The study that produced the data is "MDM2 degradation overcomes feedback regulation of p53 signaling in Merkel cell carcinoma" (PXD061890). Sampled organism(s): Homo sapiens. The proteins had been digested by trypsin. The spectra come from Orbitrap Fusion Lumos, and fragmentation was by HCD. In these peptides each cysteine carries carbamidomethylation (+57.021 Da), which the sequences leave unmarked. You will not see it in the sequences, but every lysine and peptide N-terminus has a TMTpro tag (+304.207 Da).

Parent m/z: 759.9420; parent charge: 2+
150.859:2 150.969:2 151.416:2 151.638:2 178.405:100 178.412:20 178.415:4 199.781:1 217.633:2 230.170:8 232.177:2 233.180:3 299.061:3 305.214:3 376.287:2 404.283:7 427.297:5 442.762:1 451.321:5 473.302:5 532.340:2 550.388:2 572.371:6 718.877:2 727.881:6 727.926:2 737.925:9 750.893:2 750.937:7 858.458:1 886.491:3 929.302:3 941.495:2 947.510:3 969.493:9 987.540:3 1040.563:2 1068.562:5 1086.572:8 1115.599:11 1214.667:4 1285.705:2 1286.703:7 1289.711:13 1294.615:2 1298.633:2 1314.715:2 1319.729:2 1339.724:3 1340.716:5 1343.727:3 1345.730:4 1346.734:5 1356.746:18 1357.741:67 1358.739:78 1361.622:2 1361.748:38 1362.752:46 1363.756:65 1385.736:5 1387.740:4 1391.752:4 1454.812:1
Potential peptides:
- VQTANEVK plus a sodium ion in place of a proton (+21.982 Da), site not determined	40%
- another sequence or form	60%
Annotated peaks:
y1+ 451.321
y2+ 550.388
y5+ 886.491
y6+ 987.540
y7+ 1115.599
b1+ 404.283
b2+ 532.340
b6+ 969.493
b7+ 1068.562
a1+ 376.287
a6+ 941.495
a7+ 1040.563
precursor-H2O++ 750.937
tag ion 305.214